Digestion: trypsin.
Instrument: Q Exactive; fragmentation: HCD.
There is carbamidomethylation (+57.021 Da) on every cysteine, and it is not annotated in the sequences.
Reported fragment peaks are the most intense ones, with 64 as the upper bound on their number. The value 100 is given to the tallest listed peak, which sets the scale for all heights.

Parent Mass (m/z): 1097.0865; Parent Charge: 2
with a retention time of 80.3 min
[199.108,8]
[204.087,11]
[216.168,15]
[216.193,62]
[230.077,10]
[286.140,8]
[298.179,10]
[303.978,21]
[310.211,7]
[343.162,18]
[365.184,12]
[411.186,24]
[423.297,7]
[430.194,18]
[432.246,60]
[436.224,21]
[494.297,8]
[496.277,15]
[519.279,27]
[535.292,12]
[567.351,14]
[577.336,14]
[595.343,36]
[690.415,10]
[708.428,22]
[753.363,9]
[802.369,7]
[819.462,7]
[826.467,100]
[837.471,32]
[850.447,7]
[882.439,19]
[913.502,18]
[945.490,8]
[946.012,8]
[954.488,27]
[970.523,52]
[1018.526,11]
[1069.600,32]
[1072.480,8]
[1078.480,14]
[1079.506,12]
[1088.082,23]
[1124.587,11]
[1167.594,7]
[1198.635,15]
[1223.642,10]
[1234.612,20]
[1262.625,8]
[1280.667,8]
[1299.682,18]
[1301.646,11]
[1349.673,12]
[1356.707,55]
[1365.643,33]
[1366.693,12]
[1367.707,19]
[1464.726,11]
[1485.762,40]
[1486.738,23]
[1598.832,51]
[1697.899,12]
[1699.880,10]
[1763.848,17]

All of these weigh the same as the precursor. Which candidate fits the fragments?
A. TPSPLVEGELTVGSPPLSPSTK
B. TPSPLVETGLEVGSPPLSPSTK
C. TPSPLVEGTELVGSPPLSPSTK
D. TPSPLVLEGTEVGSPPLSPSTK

Option D.

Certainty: 99%
Marked peaks: [(432.25, "y4"), (519.28, "y5 +S"), (826.47, "y8 +PPL"), (913.50, "y9 +S"), (970.52, "y10 +G"), (1069.60, "y11 +V"), (1198.64, "y12 +E"), (1299.68, "y13 +T"), (1356.71, "y14 +G"), (1598.83, "y16 +LE"), (1697.90, "y17 +V"), (199.11, "b2 +TP"), (286.14, "b3 +S"), (496.28, "b5 +PL"), (595.34, "b6 +V"), (708.43, "b7 +L"), (837.47, "b8 +E"), (1124.59, "b11 +GTE"), (1280.67, "b13 +VG"), (1367.71, "b14 +S"), (946.01, "y19-NH3²⁺"), (365.18, "b4-H2O"), (577.34, "b6-H2O"), (690.42, "b7-H2O"), (819.46, "b8-H2O"), (567.35, "a6"), (1088.08, "precursor-H2O²⁺"), (298.18, "internal-SPL"), (310.21, "internal-PLV"), (423.30, "internal-PLVL"), (494.30, "internal-PSPLV")]
Likely also present: NDLSPTTVMSEGAQNIVAAM(ox)K, 2+, precursor 1097.03. Ions: b2 230.08, b3 343.16, b4 430.19, y4 436.22, y5 535.29, y12 1234.61, y14 1464.73